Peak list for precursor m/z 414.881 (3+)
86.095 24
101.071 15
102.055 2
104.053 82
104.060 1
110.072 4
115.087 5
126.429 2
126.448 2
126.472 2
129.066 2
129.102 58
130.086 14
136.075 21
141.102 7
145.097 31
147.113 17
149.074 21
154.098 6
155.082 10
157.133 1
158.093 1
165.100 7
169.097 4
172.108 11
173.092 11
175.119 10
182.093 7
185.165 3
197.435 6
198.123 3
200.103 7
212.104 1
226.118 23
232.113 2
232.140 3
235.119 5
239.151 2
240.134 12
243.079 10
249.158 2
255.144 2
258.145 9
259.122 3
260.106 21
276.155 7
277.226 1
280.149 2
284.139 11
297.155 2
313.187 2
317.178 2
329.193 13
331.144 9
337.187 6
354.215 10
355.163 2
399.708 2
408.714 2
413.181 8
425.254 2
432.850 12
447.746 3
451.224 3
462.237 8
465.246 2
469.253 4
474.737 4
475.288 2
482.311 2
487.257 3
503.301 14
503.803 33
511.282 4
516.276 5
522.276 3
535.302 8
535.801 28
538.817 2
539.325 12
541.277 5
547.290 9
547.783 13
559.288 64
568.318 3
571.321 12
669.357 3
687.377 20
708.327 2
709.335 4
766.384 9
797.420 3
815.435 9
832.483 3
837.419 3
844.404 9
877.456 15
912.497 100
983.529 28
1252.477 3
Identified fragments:
y7: 912.497
M immonium: 104.053
y4: 559.288
y1-H2O: 129.102
y8: 983.529
internal-PQ: 226.118
b2: 260.106
y5: 687.377
y1: 147.113
Q immonium: 101.071
y1-NH3: 130.086
y9-NH3 2+: 547.783
internal-PW: 284.139
internal-QA-CO: 172.108
internal-PQK: 354.215
b2-NH3: 243.079
y6: 815.435
y2-H2O: 258.145
internal-PQKPWE: 766.384
y9-H2O 2+: 547.290
b3: 331.144
internal-PWE: 413.181
y3: 462.237
internal-AP-CO: 141.102
internal-QA: 200.103
y2: 276.155
y4-H2O: 541.277
internal-AP: 169.097
y7-H2O 2+: 447.746
y6-H2O: 797.420
internal-PQ-CO: 198.123
y6-NH3 2+: 399.708
internal-QAP: 297.155
y4 2+: 280.149
a2: 232.113
E immonium: 102.055
Likeliest peptide: MQAPQKPWEK
Est. probability: 99%
Close rivals: none
Modified residues: none
Chemical formula: C56H87N15O15S
Share of listed intensity explained: 59%
Backbone bonds with an ion: 8 of 9
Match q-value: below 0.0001
Species: Sordaria macrospora

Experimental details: In terms of species, the sample is from Sordaria macrospora. Sample details: strain: R19027 (wild type); genotype: wild type; genome: PRJNA391581; material: mycelium; time: 7 days; medium: BMM liquid medium; method: trypsin digestion, pH 8. Protease: trypsin.